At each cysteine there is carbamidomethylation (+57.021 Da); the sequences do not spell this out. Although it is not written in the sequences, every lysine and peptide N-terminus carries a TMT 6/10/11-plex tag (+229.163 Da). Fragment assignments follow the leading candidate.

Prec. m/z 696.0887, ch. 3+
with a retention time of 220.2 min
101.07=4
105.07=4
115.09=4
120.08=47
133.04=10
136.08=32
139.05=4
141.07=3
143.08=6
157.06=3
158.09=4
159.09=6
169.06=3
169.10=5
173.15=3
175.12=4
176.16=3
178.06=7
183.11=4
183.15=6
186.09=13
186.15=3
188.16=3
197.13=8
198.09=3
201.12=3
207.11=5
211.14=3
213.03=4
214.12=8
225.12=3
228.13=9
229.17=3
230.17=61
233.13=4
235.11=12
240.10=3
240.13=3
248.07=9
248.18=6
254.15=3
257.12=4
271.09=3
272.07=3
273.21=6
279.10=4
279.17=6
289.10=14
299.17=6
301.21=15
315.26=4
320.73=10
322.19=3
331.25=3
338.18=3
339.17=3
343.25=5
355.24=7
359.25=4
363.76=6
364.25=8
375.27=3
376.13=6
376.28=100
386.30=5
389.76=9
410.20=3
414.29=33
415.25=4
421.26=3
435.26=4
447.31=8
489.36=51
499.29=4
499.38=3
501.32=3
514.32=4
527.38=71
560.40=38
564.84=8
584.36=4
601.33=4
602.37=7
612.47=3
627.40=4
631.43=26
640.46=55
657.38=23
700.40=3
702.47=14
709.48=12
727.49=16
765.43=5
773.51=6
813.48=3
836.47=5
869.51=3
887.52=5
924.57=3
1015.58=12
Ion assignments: 376.28 is y1, 489.36 is y2, 560.40 is y3, 631.43 is y4, 702.47 is y5, 773.51 is y6, 301.21 is b1, 414.29 is b2, 527.38 is b3, 640.46 is b4, 727.49 is b5, 887.52 is b6, 1015.58 is b7, 359.25 is y1-NH3, 709.48 is b5-H2O, 869.51 is b6-H2O, 273.21 is a1, 386.30 is a2, 499.38 is a3, 612.47 is a4, 115.09 is AA-CO internal, 143.08 is AA internal, 158.09 is NA-CO internal, 183.11 is LS-H2O internal, 186.09 is NA internal, 201.12 is LS internal, 214.12 is AAA internal, 228.13 is LN internal, 248.07 is SC internal, 257.12 is NAA internal, 289.10 is CQ internal, 299.17 is LNA internal, 376.13 is SCQ internal, 101.07 is Imm-Q, 133.04 is Imm-C(cam), 230.17 is cleaved tag
Suggested sequence: ALLLSCQLNAAAAALK
Conf.: 0.99
Formula: C87[13C]8H166N22[15N]2O25S | Monoisotopic mass: 2085.2386 Da | Mass error: +2.7 ppm | Intensity explained: 63% | Precursor neutral mass: 2085.244 Da | Order taken from the database: L8-A10

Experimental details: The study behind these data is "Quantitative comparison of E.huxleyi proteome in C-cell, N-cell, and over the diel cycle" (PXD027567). Taxonomy: Emiliania huxleyi. Digestion protease: trypsin. Peptides were fragmented with HCD and the spectra were recorded on Q Exactive HF.